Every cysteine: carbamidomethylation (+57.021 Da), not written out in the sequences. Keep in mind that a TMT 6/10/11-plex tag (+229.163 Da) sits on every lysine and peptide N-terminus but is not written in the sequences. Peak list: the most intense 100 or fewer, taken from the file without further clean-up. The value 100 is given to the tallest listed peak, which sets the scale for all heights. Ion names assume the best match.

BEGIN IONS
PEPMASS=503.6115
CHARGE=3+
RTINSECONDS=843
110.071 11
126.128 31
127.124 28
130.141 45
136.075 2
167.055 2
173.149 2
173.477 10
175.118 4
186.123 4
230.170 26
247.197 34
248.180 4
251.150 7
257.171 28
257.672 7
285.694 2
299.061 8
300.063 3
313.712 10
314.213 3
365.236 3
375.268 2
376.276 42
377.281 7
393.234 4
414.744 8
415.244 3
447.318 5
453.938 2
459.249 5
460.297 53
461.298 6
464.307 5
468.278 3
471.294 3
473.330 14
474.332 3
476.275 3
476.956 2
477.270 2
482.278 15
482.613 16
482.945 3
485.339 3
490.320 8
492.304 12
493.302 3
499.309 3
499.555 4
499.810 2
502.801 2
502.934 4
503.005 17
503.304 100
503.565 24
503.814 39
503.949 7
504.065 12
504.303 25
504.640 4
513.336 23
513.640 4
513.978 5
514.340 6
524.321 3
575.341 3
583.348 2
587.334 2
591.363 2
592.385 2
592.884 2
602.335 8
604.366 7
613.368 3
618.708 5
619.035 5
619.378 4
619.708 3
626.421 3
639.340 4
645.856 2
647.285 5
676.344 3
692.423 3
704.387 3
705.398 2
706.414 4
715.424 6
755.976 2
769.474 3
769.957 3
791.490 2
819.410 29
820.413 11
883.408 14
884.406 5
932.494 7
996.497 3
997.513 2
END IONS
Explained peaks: 376.276 (y1 +K), 513.336 (y2 +H), 257.171 (y2++), 626.421 (y3 +I), 313.712 (y3++), 393.234 (b1 +Y), 492.304 (b2 +V), 639.340 (b3 +M[+15.9949]), 883.408 (b5 +ED), 996.497 (b6 +I), 575.341 (b3-CH4SO), 704.387 (b4-CH4SO), 819.410 (b5-CH4SO), 932.494 (b6-CH4SO), 365.236 (a1), 464.307 (a2), 482.278 (p-CH4SO+++), 110.071 (immonium H), 136.075 (immonium Y), 230.170 (tag ion), 126.128 (reporter ion), 127.124 (reporter ion), 130.141 (reporter ion), 257.672 (y2++ M+1), 314.213 (y3++ M+1), 377.281 (y1 M+1), 482.613 (p-CH4SO+++ M+1), 482.945 (p-CH4SO+++ M+2), 514.340 (y2 M+1), 820.413 (b5-CH4SO M+1), 884.406 (b5 M+1)
Call: YVM[+15.9949]EDIHK (0.99)
Elemental formula: C62[13C]8H111N13[15N]2O19S
Precursor mass error: +1.1 ppm
Intensity explained: 43%
Bonds covered: 6 of 7
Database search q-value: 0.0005
Source protein: dihydroxy-acid dehydratase (CHLRE_03g206600v5, A8IX80)
Order not fixed by the main ion series: E4-D5

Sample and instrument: Source species: Chlamydomonas reinhardtii. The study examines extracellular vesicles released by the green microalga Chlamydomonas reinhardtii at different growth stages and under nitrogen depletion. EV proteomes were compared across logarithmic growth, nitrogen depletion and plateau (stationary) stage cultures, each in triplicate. Experimental condition: material: extracellular vesicles from culture medium. Digest: trypsin. Acquisition: HCD on Orbitrap Fusion.